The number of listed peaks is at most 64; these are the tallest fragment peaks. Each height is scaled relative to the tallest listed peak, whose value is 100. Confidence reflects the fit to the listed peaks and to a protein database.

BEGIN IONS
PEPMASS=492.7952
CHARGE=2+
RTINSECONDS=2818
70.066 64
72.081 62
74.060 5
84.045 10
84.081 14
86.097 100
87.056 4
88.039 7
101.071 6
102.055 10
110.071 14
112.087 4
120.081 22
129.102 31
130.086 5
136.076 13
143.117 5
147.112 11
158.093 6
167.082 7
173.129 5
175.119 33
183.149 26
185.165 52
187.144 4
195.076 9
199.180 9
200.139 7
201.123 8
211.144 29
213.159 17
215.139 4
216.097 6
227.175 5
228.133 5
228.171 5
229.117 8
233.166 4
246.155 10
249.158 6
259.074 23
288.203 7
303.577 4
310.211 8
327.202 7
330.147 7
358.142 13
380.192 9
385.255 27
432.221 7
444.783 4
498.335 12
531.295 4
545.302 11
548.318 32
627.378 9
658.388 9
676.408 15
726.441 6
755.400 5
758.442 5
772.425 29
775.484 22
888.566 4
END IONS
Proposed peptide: VINLLQER 99%
Mods: none | Precursor mass error: -0.5 ppm | Cleavages seen: 5 of 7 | Protein's organism: Bos taurus | Order taken from the database: V1-I2, Q6-E7
Annotation: 72.081: Imm-V | 84.045: Imm-E-H2O | 86.097: Imm-L/I | 87.056: Imm-N | 101.071: Imm-Q | 102.055: Imm-E | 112.087: Imm-R-NH3 | 158.093: y1-NH3 | 175.119: y1 | 185.165: a2 | 213.159: b2 | 327.202: b3 | 432.221: y3 | 545.302: y4 | 658.388: y5 | 755.400: y6-NH3 | 772.425: y6

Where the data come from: Taxon: Bos taurus. Conditions of this sample: strain: German Holstein; material: kidney cortex and medulla; medium: total mixed ration, 15% crude protein. Cleavage enzyme: trypsin. The data come from Q Exactive HF.